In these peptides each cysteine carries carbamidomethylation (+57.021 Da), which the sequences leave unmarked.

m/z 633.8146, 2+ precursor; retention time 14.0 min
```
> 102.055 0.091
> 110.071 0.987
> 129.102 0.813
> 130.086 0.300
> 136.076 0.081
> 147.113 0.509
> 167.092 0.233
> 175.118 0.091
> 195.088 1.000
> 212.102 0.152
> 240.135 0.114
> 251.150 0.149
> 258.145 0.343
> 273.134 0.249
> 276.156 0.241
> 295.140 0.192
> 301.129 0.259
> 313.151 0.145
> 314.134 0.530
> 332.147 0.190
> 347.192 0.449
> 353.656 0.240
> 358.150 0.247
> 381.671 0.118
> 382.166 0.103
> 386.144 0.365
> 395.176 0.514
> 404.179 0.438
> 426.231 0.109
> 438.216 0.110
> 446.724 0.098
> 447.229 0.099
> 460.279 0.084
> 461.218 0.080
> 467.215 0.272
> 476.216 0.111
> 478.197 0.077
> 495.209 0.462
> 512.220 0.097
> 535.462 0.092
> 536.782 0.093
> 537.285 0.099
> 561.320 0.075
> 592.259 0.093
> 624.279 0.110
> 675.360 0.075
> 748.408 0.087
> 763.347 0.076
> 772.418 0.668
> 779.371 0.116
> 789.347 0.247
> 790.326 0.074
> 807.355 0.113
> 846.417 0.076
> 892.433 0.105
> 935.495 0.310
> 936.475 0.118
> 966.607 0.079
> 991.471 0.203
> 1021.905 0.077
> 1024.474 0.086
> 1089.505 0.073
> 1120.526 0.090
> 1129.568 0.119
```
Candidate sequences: {"HGHYPNTIAEK": 0.99}
Modifications: none
Chemical formula: C56H83N17O17
Calculated monoisotopic mass: 1265.6153 Da
Share of listed intensity explained: 82%
Measured neutral mass: 1265.615 Da
Peak identities:
y1: 147.113
y2: 276.156
y3: 347.192
y4: 460.279
y5: 561.320
y6: 675.360
y7: 772.418
y8: 935.495
y9^2: 536.782
y10: 1129.568
b2: 195.088
b3: 332.147
b4: 495.209
b5: 592.259
b6^2: 353.656
b7: 807.355
b7^2: 404.179
b9: 991.471
b10: 1120.526
y1-H2O: 129.102
y1-NH3: 130.086
y2-H2O: 258.145
b3-H2O: 314.134
b7-H2O: 789.347
b7-NH3: 790.326
b7-H2O^2: 395.176
a2: 167.092
a4: 467.215
int. PN: 212.102
int. HY-CO: 273.134
int. PNT-H2O: 295.140
int. HY: 301.129
int. PNT: 313.151
int. GHY: 358.150
int. PNTI: 426.231
int. YPNT: 476.216
immonium E: 102.055
immonium H: 110.071
immonium Y: 136.076
y9^2+i: 537.285

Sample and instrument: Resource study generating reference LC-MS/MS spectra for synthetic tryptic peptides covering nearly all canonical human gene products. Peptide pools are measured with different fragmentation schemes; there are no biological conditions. Recorded for this sample: run type: standard. Acquired with HCD fragmentation. The peptides are synthetic standards.